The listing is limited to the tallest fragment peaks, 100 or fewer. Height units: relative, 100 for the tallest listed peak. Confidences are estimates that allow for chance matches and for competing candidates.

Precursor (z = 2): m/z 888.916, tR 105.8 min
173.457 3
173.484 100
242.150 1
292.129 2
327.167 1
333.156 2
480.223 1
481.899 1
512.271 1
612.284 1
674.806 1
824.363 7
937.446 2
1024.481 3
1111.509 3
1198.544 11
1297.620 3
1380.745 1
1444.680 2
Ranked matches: {"GFQFVSSSLPDIC[Carboxymethyl]YR": "99%"}
Calculated monoisotopic mass: 1775.8189 Da
Intensity explained: 24%
Bond coverage: 8 of 14
Neutral mass: 1775.817 Da
What each peak is: b3 at 333.16, b4 at 480.22, y4 at 612.28, y6 at 824.36, y7 at 937.45, y8 at 1024.48, y9 at 1111.51, y10 at 1198.54, y11 at 1297.62, y12 at 1444.68

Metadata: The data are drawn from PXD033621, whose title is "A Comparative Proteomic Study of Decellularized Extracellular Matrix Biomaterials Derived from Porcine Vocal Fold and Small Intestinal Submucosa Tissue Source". The material is from Sus scrofa. The sample: material: vocal fold; treatment: decellularized. The digest was prepared with trypsin. The data come from Orbitrap Fusion.